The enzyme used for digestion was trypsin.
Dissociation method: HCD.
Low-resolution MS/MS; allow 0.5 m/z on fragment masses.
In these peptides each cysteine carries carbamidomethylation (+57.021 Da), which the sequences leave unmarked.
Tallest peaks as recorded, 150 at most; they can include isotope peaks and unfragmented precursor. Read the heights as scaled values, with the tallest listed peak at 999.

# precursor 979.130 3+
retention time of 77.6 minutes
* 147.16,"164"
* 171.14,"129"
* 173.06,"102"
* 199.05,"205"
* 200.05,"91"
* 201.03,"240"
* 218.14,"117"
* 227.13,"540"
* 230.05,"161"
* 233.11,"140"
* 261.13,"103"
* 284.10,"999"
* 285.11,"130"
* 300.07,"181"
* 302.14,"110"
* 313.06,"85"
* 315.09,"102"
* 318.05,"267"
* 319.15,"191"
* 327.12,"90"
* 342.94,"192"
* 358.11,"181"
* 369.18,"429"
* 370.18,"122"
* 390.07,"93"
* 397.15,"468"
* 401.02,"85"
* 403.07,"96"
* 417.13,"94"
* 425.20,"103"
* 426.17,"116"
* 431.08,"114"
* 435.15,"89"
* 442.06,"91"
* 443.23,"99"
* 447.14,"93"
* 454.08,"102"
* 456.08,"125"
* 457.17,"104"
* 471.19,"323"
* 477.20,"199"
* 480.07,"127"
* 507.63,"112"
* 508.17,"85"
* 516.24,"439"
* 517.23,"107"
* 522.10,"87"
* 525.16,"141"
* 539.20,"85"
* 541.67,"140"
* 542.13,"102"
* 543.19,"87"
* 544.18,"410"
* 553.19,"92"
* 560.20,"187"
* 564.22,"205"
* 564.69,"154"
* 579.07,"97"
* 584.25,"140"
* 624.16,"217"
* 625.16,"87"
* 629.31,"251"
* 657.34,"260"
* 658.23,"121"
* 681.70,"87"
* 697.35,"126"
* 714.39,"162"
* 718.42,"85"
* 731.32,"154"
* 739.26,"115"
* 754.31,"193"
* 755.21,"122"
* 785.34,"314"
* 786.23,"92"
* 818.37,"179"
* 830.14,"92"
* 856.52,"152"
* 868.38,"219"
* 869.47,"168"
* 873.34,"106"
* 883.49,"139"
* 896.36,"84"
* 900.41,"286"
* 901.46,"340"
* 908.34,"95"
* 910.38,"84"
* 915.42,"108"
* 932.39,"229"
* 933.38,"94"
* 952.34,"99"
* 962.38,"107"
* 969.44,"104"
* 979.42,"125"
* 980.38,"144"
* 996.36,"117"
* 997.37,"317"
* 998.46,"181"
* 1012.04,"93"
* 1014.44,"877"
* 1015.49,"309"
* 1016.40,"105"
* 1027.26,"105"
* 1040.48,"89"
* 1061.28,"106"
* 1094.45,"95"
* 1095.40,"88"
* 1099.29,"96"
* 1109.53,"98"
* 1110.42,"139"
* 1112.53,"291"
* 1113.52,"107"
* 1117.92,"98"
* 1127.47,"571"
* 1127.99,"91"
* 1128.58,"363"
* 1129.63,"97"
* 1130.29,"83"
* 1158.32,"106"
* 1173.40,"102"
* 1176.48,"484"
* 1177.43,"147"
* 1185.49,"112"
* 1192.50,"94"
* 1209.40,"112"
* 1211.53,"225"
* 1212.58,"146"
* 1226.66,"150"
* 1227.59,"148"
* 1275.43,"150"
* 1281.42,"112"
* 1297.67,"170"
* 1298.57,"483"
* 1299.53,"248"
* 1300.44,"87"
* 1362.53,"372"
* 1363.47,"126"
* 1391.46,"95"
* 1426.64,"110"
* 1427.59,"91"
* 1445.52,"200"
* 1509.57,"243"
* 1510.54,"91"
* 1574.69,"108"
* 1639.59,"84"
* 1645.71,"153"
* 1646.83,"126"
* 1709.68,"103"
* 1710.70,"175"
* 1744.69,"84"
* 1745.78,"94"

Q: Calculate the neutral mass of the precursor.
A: Evaluating 3 × (m/z − 1.00728) gives 2934.368 Da.

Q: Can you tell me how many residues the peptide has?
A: 27 residues.

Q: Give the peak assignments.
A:
147.16 → y1 +K
218.14 → y2 +A
319.15 → y3 +T
477.20 → y5 +SA
624.16 → y6 +M(ox)
818.37 → y8 +GH
932.39 → y9 +N
1176.48 → y11 +DE
1275.43 → y12 +V
1362.53 → y13 +S
681.70 → y13²⁺
1509.57 → y14 +F
1709.68 → y16 +AE
227.13 → b2 +PE
284.10 → b3 +G
397.15 → b4 +L
544.18 → b5 +F
657.34 → b6 +L
785.34 → b7 +Q
900.41 → b8 +D
1014.44 → b9 +N
1127.47 → b10 +I
1226.66 → b11 +V
1297.67 → b12 +A
1426.64 → b13 +E
201.03 → y2-NH3
302.14 → y3-NH3
997.37 → b9-NH3
1109.53 → b10-H2O
369.18 → a4
516.24 → a5
625.16 → y6+i
658.23 → b6+i
786.23 → b7+i
933.38 → y9+i
998.46 → b9-NH3+i
1015.49 → b9+i
1177.43 → y11+i
1363.47 → y13+i
1427.59 → b13+i
1510.54 → y14+i

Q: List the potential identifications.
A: PEGLFLQDNIVAEFSVDENGHM(ox)SATAK
Assignment confidence: near certain

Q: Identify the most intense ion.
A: m/z 284.10 is b3: the first 3 residues (PEG), charge 1+.